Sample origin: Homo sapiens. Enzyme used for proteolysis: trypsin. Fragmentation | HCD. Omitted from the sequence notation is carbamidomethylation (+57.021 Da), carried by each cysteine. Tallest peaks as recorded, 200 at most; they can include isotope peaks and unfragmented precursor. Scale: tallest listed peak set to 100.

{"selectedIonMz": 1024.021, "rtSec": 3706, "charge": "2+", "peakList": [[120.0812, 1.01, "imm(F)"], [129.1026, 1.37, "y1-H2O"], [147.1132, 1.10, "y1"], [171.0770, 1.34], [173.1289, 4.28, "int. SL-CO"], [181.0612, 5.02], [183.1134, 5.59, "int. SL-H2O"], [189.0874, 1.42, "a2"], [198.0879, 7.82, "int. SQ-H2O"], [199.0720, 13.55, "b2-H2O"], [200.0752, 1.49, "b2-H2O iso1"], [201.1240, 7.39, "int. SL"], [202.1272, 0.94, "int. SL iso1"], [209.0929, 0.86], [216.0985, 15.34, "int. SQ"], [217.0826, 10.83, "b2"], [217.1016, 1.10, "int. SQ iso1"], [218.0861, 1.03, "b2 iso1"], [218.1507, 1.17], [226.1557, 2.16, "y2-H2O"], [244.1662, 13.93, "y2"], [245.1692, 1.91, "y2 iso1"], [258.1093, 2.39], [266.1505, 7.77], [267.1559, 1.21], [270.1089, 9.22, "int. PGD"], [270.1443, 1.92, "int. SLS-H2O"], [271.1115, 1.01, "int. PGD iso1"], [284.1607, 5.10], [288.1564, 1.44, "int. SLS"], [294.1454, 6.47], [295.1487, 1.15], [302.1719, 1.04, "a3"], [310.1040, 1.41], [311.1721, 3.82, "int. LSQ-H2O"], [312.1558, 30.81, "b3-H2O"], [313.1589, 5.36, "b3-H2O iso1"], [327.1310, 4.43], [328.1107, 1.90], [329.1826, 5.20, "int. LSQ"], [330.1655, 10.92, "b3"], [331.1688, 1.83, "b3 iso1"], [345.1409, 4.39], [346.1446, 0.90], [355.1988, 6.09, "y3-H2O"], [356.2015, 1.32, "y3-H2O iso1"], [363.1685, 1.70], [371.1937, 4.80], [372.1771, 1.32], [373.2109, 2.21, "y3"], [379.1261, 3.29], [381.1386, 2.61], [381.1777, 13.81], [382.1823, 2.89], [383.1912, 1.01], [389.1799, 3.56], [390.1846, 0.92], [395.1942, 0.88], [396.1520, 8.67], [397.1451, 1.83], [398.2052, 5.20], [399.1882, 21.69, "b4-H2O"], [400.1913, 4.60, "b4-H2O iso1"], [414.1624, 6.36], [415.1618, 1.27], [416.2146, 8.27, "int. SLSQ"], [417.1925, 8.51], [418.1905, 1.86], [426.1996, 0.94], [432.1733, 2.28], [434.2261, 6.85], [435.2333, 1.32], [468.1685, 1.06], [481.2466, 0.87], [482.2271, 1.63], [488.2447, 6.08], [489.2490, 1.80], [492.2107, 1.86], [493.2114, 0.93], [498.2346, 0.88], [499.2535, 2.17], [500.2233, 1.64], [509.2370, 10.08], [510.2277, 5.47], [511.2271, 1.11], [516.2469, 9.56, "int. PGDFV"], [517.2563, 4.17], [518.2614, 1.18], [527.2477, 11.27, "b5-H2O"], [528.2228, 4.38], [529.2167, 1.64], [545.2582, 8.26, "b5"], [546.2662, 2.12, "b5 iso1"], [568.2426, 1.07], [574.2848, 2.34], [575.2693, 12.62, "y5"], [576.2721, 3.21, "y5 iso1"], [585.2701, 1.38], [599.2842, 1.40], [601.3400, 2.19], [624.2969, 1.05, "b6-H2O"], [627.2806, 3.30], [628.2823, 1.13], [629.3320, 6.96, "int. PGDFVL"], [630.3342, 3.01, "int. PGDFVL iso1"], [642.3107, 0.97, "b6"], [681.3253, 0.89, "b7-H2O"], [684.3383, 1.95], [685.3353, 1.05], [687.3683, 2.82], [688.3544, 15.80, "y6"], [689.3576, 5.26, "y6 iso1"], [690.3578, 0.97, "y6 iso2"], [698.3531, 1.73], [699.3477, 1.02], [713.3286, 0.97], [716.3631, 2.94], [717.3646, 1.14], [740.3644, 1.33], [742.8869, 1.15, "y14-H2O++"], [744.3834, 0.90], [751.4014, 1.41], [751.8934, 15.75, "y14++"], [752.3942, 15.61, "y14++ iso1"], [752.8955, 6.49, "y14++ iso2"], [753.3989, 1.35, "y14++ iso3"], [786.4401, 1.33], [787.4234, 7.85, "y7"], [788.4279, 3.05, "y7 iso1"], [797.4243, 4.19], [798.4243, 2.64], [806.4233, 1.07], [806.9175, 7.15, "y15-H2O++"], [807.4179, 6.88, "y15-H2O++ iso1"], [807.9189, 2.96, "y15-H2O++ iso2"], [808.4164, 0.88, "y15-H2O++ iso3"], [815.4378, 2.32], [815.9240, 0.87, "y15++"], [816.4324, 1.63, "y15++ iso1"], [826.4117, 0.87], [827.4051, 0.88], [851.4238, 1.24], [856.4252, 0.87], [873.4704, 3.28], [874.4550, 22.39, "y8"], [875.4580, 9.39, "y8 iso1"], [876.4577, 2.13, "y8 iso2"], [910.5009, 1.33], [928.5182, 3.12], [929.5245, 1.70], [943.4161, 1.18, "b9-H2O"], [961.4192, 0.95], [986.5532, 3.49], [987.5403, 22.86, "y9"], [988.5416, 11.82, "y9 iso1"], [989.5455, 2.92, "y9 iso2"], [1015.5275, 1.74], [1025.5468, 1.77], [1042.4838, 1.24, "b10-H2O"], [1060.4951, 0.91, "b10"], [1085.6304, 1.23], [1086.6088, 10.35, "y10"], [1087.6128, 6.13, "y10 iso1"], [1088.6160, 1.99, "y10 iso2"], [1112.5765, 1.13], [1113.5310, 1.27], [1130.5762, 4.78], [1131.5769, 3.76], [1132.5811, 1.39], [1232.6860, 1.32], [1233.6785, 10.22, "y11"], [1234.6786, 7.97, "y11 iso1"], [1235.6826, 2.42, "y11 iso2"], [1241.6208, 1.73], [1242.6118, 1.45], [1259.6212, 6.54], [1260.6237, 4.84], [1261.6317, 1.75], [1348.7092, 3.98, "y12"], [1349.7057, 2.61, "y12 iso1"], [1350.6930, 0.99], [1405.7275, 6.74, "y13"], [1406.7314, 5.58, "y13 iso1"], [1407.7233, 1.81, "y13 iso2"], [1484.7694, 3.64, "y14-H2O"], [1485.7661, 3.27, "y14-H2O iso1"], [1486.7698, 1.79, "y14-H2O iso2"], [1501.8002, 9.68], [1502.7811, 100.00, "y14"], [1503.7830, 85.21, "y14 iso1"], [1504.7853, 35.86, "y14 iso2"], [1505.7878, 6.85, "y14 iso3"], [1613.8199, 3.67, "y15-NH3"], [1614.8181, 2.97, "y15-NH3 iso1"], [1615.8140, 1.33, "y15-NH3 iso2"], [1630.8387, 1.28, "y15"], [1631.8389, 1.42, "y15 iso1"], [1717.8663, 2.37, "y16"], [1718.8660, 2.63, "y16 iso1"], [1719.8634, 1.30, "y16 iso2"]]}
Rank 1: ESLSQPGDFVLSVLSDQ(deam)PK - 0.99
Modifications: deamidation on Q17 | Monoisotopic mass: 2046.0157 Da | Explained intensity: 73% | Backbone bonds with an ion: 16 of 18 | Protein match: Tyrosine-protein phosphatase non-receptor type 6 (PTPN6, P29350) | Organism: Homo sapiens | Precursor neutral mass: 2046.027 Da | Residues the ladder does not order: E1-S2, S15-D16